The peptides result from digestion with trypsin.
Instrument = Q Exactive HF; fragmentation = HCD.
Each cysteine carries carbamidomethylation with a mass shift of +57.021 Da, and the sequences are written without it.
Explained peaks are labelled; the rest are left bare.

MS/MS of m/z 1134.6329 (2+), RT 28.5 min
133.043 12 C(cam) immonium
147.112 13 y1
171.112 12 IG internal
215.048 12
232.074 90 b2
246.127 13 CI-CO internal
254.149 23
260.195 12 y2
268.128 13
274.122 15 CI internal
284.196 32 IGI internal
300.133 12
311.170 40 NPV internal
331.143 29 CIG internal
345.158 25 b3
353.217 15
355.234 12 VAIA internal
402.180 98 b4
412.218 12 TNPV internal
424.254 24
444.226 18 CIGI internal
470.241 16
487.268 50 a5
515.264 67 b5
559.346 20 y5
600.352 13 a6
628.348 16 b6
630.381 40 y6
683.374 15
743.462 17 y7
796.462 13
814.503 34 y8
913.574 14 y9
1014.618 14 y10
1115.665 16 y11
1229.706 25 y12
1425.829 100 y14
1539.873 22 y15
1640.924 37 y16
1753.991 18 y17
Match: ACIGIITNPVNTTVAIAAEVLK
Certainty: firm, 99%
Alternatives: nothing close
Monoisotopic mass: 2267.2559 Da | Matched intensity: 87% | Bonds covered: 17 of 21 | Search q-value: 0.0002